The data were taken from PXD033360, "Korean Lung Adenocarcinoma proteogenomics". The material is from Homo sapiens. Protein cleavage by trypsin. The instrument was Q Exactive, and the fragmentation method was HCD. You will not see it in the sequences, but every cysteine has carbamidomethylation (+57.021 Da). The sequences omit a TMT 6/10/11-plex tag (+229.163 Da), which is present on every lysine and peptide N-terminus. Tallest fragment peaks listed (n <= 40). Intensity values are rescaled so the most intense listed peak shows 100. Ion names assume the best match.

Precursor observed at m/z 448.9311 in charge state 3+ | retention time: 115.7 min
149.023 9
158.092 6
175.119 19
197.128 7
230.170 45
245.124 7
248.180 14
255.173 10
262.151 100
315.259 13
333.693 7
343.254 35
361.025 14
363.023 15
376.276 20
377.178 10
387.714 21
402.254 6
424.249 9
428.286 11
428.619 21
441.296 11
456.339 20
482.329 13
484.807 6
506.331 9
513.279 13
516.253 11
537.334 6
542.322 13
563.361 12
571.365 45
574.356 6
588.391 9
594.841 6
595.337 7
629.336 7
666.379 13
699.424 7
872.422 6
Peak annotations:
| m/z | ion |
|---|---|
| 158.092 | y1-17 |
| 175.119 | y1 |
| 230.170 | whole tag |
| 245.124 | y2-17 |
| 262.151 | y2 |
| 315.259 | a1 |
| 343.254 | b1 |
| 377.178 | y3 |
| 387.714 | y6^2+ |
| 456.339 | b2 |
| 484.807 | b6^2+ |
| 513.279 | internal DQLR |
| 516.253 | y4-17 |
| 542.322 | b7^2+ |
| 571.365 | b3 |
| 629.336 | y5-17 |
| 699.424 | b4 |
| 872.422 | y7-17 |
Call: LLDQLRDSR
Confidence: secure, 99%
Runners-up: n/a
Modifications: only the fixed ones | Chemical formula: C54[13C]4H102N17[15N]O18 | Calculated monoisotopic mass: 1343.7724 Da | Intensity explained: 62% | Backbone bonds with an ion: 7 of 8 | Protein: Laminin subunit beta-3 (LAMB3, Q13751) | Protein positions: 738-746 | Protein's organism: Homo sapiens | Measured neutral mass: 1343.771 Da